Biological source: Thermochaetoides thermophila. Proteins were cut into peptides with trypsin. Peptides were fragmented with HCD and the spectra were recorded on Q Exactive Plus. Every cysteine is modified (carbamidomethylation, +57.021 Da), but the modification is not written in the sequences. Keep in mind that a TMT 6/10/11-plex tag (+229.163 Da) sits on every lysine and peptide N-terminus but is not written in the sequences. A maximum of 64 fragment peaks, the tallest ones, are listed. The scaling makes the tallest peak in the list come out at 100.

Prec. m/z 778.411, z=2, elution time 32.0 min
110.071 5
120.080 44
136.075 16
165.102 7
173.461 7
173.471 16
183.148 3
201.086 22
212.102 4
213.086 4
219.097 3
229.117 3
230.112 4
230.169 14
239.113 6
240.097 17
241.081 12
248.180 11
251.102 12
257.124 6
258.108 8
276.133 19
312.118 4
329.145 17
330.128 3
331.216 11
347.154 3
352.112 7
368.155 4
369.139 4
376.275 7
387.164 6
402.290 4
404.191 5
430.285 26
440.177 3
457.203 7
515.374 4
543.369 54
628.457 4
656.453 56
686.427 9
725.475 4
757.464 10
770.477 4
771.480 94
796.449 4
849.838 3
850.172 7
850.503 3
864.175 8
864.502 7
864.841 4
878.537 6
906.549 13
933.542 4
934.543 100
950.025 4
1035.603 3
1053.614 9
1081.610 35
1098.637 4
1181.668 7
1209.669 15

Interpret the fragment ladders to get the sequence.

From precursor m/z 778.411 and charge 2+, the neutral mass comes to 1554.807 Da.

Series: b; read from: N-terminus; start: a proton (1.007):
b1 331.216: +330.209 = T with the terminal +229.16
b2 430.285: +99.069 = V
b3 543.369: +113.084 = L/I
b4 656.453: +113.084 = L/I
b5 771.480: +115.027 = perhaps D
b6 934.543: +163.063 = Y
b7 1081.610: +147.067 = F
b8 1209.669: +128.059 = Q
The whole peptide (MH+ - H2O) lies 328.14 above the last b ion, matching a gap, left open

Together the steps give TVLL[115.027]YFQ[328.14], with each open stretch written as its mass. Each L may be isoleucine.

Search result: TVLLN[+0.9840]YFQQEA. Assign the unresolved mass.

N[+0.9840] accounts for the 115.027 gap (calc. 115.027).
QEA accounts for the 328.14 gap (calc. 328.138).
Peptide mass: 1554.813 Da (calculated).

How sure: confident, 99%
What each peak is: 120.080 immonium F; 136.075 immonium Y; 201.086 y2-H2O; 219.097 y2; 229.117 internal LN[+0.9840]; 230.112 internal QE-CO; 230.169 intact tag; 240.097 internal QE-H2O; 257.124 internal QQ; 258.108 internal QE; 276.133 internal FQ; 329.145 y3-H2O; 330.128 y3-NH3; 331.216 b1; 347.154 y3; 402.290 a2; 404.191 internal FQQ; 430.285 b2; 457.203 y4-H2O; 515.374 a3; 543.369 b3; 628.457 a4; 656.453 b4; 771.480 b5; 906.549 a6; 934.543 b6; 1053.614 a7; 1081.610 b7; 1181.668 a8; 1209.669 b8